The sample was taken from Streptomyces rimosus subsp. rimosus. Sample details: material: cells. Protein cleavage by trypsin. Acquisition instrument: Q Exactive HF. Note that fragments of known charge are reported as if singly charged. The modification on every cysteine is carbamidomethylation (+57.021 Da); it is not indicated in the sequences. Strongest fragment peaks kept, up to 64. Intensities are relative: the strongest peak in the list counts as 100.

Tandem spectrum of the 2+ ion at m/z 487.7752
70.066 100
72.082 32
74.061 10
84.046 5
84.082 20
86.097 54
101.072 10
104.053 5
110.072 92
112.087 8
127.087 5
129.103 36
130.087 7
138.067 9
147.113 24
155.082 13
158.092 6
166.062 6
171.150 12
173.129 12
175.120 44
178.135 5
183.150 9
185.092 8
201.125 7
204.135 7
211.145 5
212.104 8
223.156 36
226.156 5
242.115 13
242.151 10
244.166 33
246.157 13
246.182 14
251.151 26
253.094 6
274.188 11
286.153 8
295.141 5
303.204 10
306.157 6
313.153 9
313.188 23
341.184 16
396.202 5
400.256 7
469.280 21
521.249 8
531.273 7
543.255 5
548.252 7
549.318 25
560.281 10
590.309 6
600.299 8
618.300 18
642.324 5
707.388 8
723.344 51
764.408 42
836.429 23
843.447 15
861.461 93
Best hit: IPGGTPAHPK
Confidence in the match: confident
Molecular formula: C44H71N13O12; Monoisotopic mass: 973.5345 Da; Intensity explained: 53%; Bond coverage: 6 of 9; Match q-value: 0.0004; Source protein: Fatty acid oxidation complex subunit alpha (fadJ1, A0ABY3YWH7)
Matched peaks:
* 147.113 = y1
* 244.166 = y2
* 549.318 = y5
* 707.388 = y7
* 764.408 = y8
* 861.461 = y9
* 211.145 = b2
* 129.103 = y1-H2O
* 130.087 = y1-NH3
* 226.156 = y2-H2O
* 843.447 = y9-H2O
* 183.150 = a2
* 127.087 = internal PG-CO
* 155.082 = internal PG
* 212.104 = internal PGG
* 306.157 = internal PAH
* 313.153 = internal PGGT
* 70.066 = immonium P
* 74.061 = immonium T
* 84.082 = immonium K-NH3
* 86.097 = immonium L/I
* 110.072 = immonium H